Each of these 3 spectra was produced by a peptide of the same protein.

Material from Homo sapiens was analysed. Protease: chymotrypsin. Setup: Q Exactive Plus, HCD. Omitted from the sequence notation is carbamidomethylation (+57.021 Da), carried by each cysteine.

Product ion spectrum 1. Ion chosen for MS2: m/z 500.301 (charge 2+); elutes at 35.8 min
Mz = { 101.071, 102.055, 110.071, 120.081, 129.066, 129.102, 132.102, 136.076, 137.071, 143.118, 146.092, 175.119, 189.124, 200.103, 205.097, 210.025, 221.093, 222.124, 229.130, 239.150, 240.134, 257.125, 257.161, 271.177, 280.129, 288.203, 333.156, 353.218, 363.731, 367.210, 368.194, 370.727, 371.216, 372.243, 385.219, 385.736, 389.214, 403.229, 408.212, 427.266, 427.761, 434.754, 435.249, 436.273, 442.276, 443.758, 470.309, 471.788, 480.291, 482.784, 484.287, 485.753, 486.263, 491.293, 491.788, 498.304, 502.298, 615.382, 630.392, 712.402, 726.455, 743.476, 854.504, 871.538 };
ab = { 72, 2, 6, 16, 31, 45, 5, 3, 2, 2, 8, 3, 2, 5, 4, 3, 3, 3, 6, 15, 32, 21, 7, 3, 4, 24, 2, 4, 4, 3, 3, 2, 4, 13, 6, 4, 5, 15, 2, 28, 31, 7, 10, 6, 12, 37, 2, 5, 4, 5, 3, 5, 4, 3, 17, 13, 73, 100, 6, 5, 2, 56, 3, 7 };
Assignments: 132.102: y1 +L, 288.203: y2 +R, 403.229: y3 +D, 502.298: y4 +V, 615.382: y5 +I, 743.476: y6 +K, 372.243: y6 2+, 871.538: y7 +Q, 436.273: y7 2+, 471.788: y8 2+ +A, 129.066: b2 +GA, 257.125: b3 +Q, 385.219: b4 +K, 498.304: b5 +I, 712.402: b7 +VD, 434.754: b8 2+ +R, 271.177: y2-NH3, 484.287: y4-H2O, 726.455: y6-NH3, 363.731: y6-NH3 2+, 854.504: y7-NH3, 427.266: y7-H2O 2+, 427.761: y7-NH3 2+, 367.210: b4-H2O, 368.194: b4-NH3, 480.291: b5-H2O, 101.071: a2, 229.130: a3, 470.309: a5, 491.293: precursor-H2O 2+, 491.788: precursor-NH3 2+, 200.103: int AQ, 257.161: int QK
Rank 1: GAQKIVDRL
Conf.: 99%

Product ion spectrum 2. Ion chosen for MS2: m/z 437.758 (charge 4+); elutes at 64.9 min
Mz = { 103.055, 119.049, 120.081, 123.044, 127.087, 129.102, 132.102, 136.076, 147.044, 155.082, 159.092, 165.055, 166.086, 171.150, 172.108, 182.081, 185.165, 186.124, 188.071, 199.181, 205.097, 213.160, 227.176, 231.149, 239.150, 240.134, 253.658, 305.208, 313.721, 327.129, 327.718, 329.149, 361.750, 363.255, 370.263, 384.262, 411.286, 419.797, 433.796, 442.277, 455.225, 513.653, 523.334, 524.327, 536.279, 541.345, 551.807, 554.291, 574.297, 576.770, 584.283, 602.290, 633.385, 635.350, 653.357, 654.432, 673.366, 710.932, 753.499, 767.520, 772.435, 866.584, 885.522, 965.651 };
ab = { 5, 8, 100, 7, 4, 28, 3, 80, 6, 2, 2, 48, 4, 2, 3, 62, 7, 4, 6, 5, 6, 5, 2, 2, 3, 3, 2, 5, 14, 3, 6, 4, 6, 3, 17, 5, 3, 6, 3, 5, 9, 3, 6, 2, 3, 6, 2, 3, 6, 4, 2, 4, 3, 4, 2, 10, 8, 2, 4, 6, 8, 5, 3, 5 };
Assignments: 182.081: y1 +Y, 329.149: y2 +F, 442.277: b4, 541.345: b5 +V, 654.432: b6 +I, 327.718: b6 2+, 767.520: b7 +I, 384.262: b7 2+, 866.584: b8 +V, 433.796: b8 2+, 965.651: b9 +V, 239.150: b2-H2O, 240.134: b2-NH3, 120.081: b2-H2O 2+, 523.334: b5-H2O, 127.087: int GP-CO, 155.082: int GP, 185.165: int VI-CO, 186.124: int GK, 199.181: int II-CO, 205.097: int GF, 213.160: int VI, 227.176: int II, 327.129: int DGPG, 136.076: imm(Y)
Rank 1: KQGKVIIVVKDGPGFY
Conf.: 99%

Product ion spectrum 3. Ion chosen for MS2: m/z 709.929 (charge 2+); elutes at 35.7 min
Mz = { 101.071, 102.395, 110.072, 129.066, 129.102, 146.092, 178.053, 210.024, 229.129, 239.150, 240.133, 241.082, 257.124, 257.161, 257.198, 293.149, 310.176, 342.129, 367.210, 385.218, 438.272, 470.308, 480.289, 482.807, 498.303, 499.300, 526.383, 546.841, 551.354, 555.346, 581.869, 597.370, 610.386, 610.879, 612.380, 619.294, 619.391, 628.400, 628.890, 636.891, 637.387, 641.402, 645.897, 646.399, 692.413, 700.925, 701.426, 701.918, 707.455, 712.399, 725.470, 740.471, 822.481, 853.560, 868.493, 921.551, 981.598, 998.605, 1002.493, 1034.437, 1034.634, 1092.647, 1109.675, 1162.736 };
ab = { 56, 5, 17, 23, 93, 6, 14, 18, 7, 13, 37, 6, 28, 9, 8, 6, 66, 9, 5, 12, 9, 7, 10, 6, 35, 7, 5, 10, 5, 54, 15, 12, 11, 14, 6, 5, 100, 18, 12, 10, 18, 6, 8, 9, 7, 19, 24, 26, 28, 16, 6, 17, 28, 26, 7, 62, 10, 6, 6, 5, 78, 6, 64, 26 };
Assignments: 310.176: y2 +KY, 438.272: y3 +K, 551.354: y4 +L, 707.455: y5 +R, 822.481: y6 +D, 921.551: y7 +V, 1034.634: y8 +I, 1162.736: y9 +K, 581.869: y9 2+, 645.897: y10 2+ +Q, 129.066: b2 +GA, 257.124: b3 +Q, 385.218: b4 +K, 498.303: b5 +I, 597.370: b6 +V, 712.399: b7 +D, 868.493: b8 +R, 1109.675: b10 +LK, 555.346: b10 2+, 619.391: b11 2+ +K, 293.149: y2-NH3, 636.891: y10-H2O 2+, 637.387: y10-NH3 2+, 367.210: b4-H2O, 480.289: b5-H2O, 1092.647: b10-NH3, 610.386: b11-H2O 2+, 610.879: b11-NH3 2+, 101.071: a2, 229.129: a3, 470.308: a5, 700.925: precursor-H2O 2+, 257.161: int QK, 257.198: int KK, 526.383: int RLKK, 646.399: y10 2+ isotope, 701.426: precursor-H2O 2+ isotope
Rank 1: GAQKIVDRLKKY
Conf.: 99%

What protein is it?
Trifunctional enzyme subunit alpha, mitochondrial (HADHA, P40939).

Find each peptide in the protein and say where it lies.
KQGKVIIVVKDGPGFY (531-546), GAQKIVDRL (725-733), GAQKIVDRLKKY (725-736).

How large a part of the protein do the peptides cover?
4% of the sequence (28 out of 763 residues).